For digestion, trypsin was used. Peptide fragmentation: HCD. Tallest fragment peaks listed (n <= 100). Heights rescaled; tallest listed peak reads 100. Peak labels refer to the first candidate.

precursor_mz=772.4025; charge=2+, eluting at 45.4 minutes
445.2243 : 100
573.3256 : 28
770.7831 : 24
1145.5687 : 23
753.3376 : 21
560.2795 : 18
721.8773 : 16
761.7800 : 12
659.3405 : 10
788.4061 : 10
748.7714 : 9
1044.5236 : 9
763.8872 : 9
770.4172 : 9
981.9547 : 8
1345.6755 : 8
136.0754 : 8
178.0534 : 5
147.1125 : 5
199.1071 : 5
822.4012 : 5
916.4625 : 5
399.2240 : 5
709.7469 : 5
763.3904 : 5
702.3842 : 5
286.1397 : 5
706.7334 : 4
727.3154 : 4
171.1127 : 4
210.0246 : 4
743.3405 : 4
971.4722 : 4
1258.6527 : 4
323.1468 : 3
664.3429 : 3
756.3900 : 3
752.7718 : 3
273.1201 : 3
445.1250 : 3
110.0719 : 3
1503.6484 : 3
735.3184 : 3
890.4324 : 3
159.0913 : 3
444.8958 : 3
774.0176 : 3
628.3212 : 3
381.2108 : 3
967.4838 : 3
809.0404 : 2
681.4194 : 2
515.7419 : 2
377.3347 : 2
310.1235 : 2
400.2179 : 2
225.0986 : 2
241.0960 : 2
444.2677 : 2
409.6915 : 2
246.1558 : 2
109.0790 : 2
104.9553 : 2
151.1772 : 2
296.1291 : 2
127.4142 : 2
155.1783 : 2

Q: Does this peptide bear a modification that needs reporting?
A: The answer is no.

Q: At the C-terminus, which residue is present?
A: Lysine [K].

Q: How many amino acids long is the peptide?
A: 14 residues in total.

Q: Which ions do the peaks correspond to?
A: 147.1125 [y1]; 171.1127 [a2]; 199.1071 [b2]; 286.1397 [b3]; 381.2108 [b4-H2O]; 399.2240 [b4]; 573.3256 [y5]; 628.3212 [b6]; 664.3429 [y12-H2O++]; 721.8773 [y13++]; 756.3900 [b7]; 763.3904 [precursor-H2O++]; 763.8872 [precursor-NH3++]; 770.4172 [y7-H2O]; 788.4061 [y7]; 916.4625 [y8]; 971.4722 [b9]; 1044.5236 [y9]; 1145.5687 [y10]; 1258.6527 [y11]; 1345.6755 [y12]

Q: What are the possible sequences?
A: TPSLTQQSQPSLEK
Posterior probability: 99%
Competing matches: none found

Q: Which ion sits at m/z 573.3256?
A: m/z 573.3256 = y5; the last 5 residues (PSLEK), charge 1+.